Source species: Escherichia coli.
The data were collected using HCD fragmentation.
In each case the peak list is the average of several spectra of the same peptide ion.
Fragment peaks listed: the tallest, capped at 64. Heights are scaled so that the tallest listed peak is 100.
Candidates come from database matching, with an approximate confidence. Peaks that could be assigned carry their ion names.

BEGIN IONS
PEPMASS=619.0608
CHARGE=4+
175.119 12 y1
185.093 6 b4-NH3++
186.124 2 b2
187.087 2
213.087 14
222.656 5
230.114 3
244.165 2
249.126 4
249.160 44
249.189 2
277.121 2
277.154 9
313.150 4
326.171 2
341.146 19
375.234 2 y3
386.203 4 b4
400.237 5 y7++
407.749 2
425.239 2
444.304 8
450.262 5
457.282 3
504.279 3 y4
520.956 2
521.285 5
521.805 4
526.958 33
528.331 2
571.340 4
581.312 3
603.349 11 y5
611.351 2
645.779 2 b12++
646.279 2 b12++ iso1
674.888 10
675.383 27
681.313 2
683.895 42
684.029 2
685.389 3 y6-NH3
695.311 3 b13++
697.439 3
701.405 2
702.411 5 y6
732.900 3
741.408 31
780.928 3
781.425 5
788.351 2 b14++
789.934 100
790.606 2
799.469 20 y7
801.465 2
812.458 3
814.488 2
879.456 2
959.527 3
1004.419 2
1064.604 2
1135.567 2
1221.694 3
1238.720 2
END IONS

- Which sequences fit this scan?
  1. GKAEPGDKTMC[Carbamidomethyl]DVWVPVVESLR (confident, 99%)

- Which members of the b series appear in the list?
  b2, b4, b12, b13 and b14.

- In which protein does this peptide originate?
  PEP-dependent dihydroxyacetone kinase, ADP-binding subunit DhaL (dhaL, P76014), residues 121 to 142.